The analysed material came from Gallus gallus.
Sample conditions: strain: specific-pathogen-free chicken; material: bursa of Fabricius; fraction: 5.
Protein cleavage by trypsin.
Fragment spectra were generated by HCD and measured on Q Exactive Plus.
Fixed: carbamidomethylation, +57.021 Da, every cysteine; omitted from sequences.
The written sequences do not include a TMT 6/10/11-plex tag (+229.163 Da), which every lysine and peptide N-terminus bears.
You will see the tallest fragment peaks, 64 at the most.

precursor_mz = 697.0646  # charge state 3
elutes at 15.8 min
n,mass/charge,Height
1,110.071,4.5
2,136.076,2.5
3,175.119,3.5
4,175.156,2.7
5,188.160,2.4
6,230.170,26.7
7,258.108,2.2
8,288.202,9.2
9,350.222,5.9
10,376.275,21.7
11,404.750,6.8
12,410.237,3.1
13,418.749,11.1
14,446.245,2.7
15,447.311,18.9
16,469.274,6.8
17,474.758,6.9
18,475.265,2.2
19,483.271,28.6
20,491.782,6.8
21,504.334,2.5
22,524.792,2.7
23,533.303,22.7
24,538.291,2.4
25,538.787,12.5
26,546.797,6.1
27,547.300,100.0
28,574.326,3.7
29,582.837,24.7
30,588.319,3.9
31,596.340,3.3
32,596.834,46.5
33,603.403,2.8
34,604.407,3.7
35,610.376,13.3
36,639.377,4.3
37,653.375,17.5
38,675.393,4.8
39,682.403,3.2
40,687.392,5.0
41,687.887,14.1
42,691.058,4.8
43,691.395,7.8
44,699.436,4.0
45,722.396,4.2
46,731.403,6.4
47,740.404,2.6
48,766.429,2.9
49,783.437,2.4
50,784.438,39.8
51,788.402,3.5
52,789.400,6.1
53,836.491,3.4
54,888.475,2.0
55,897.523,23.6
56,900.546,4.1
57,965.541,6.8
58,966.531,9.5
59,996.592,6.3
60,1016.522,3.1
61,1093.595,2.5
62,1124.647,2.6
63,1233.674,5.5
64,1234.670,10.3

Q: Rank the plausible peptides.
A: LRAEHEQVLSSYAK (near certain, 99%)

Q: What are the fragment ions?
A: 547.30 b7++, 596.83 b8++, 784.44 y5, 483.27 b6++, 230.17 intact tag, 897.52 y6, 376.28 y1, 447.31 y2, 653.38 b9++, 687.89 b10-H2O++, 610.38 y3, 538.79 b7-NH3++, 418.75 b5++, 691.40 precursor-NH3+++, 474.76 b6-NH3++, 965.54 b6, 731.40 b11-H2O++, 996.59 y7, 350.22 b4++, 691.06 precursor-H2O+++, 110.07 H immonium, 699.44 b4, 588.32 b8-NH3++, 836.49 b5, 682.40 b4-NH3, 410.24 b5-NH3++, 766.43 y5-H2O, 1124.65 y8, 740.40 b11++, 136.08 Y immonium, 1093.60 b7, 538.29 b7-H2O++, 258.11 EQ internal

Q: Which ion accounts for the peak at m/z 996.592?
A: Peak at m/z 996.592, assigned y7: the last 7 residues (VLSSYAK), charge 1+.

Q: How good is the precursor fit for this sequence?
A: Calculated m/z 697.0651 implies an error of -0.7 ppm.

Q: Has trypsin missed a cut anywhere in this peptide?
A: Number missed: 1, directly after R2.

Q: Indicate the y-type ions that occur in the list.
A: y1, y2, y3, y5, y6, y7 and y8.